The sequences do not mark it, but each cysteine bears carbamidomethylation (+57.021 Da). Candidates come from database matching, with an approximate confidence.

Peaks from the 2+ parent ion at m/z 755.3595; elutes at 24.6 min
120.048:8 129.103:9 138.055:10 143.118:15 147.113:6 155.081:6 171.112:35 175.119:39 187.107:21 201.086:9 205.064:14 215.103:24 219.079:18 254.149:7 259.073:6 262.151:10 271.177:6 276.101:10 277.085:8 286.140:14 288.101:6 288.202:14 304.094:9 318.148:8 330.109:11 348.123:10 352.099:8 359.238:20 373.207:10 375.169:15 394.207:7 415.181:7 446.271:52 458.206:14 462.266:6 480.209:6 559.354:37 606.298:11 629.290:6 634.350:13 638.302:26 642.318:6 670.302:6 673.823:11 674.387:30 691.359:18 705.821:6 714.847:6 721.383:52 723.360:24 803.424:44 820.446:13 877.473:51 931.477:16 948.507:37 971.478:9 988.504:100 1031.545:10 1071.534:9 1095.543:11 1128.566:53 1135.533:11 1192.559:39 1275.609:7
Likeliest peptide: DVAEM(ox)AGVSTATVSR
Posterior probability: 90%
Formula: C60H104N18O25S | Share of listed intensity explained: 40% | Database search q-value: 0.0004 | Order taken from the database: D1-V2, T10-A11, T12-V13
Labelled peaks:
| m/z | ion |
|---|---|
| 175.12 | y1 +R |
| 262.15 | y2 +S |
| 462.27 | y4 +TV |
| 634.35 | y6 +TA |
| 721.38 | y7 +S |
| 820.45 | y8 +V |
| 877.47 | y9 +G |
| 948.51 | y10 +A |
| 1095.54 | y11 +M(ox) |
| 215.10 | b2 +DV |
| 286.14 | b3 +A |
| 415.18 | b4 +E |
| 803.42 | y8-NH3 |
| 931.48 | y10-NH3 |
| 1031.55 | y11-CH4SO |
| 187.11 | a2 |
| 723.36 | prec-CH4SO 2+ |
| 276.10 | internal M(ox)AG |
| 330.11 | internal AEM(ox)-H2O |
| 348.12 | internal AEM(ox) |
| 373.21 | internal TATV |
| 375.17 | internal M(ox)AGV |

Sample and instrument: Protein cleavage by trypsin. Instrument used: Q Exactive. Fragmentation used: HCD.